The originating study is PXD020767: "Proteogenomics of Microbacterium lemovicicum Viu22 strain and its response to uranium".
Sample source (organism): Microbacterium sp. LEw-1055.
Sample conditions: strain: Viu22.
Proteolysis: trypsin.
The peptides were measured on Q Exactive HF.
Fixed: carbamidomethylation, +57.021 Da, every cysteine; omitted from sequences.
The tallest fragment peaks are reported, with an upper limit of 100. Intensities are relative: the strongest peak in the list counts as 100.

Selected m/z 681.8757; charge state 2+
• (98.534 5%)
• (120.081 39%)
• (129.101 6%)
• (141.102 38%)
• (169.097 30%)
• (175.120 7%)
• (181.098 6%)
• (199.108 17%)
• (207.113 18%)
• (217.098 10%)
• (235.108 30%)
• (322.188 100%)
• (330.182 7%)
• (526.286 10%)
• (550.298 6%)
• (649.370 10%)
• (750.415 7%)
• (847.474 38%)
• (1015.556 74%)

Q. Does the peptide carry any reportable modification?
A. No, none.

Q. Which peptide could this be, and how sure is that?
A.
1. FSIPAPTVLDFR, firm

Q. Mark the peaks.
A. 120.081 [immonium F], 141.102 [internal PA-28], 169.097 [internal PA], 175.120 [y1], 181.098 [internal PT-18], 199.108 [internal PT], 207.113 [a2], 217.098 [b2-18], 235.108 [b2], 322.188 [y2], 330.182 [b3-18], 526.286 [internal PTVLD], 550.298 [y4], 649.370 [y5], 750.415 [y6], 847.474 [y7], 1015.556 [y9]

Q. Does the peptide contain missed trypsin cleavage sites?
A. There are none.

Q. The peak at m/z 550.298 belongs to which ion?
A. The peak at m/z 550.298 is the ion y4, which here means the last 4 residues (LDFR), charge 1+.